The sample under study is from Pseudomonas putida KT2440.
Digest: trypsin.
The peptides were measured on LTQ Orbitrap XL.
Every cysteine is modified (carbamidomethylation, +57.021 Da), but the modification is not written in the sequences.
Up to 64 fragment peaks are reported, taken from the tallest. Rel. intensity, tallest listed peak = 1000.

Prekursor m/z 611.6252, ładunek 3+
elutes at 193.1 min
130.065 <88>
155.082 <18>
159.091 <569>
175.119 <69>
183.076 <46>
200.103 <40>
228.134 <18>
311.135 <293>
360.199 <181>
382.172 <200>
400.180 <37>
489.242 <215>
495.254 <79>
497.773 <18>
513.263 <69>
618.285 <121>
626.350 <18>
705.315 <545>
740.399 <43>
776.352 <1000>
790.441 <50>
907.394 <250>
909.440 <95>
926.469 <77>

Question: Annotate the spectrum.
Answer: 175.119 y1, 360.199 y3, 489.242 y4, 618.285 y5, 705.315 y6, 776.352 y7, 907.394 y8, 400.180 b4, 513.263 b5, 626.350 b6, 740.399 b7, 926.469 b8, 183.076 b2-H2O, 311.135 b3-H2O, 382.172 b4-H2O, 495.254 b5-H2O, 909.440 b8-NH3, 200.103 int AQ, 228.134 int LN, 159.091 W immonium

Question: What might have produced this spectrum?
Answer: EAQALLNWMASEEGQR (very high, 99%)